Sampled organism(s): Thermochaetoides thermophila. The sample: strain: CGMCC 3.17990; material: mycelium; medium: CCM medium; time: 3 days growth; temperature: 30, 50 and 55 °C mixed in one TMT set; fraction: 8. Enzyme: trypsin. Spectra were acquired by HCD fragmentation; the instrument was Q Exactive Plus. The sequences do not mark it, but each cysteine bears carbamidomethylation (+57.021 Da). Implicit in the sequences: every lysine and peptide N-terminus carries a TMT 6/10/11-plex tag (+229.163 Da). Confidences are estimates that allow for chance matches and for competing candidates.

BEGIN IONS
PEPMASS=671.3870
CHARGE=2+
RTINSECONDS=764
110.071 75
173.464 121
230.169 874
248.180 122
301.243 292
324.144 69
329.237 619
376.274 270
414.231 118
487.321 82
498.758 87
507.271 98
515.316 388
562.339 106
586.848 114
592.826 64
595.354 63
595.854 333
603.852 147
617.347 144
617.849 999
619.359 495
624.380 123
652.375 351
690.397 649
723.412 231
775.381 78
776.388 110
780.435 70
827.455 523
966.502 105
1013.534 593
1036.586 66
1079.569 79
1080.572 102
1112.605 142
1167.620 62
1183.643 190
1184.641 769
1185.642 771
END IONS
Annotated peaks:
- imm. H, 110.071
- tag ion, 230.169
- a1, 301.243
- internal-WH, 324.144
- b1, 329.237
- y1, 376.274
- y6²⁺, 414.231
- a2, 487.321
- y7-NH3²⁺, 498.758
- y7²⁺, 507.271
- b2, 515.316
- y3, 562.339
- y4, 619.359
- a3, 624.380
- b3, 652.375
- y5, 690.397
- b4, 723.412
- b5, 780.435
- y6, 827.455
- b7, 966.502
- y7, 1013.534
Suggested sequence: VWHAGGEK
Estimated probability: 99%
PTMs: only the fixed ones | Share of listed intensity explained: 58% | Bond coverage: 6 of 7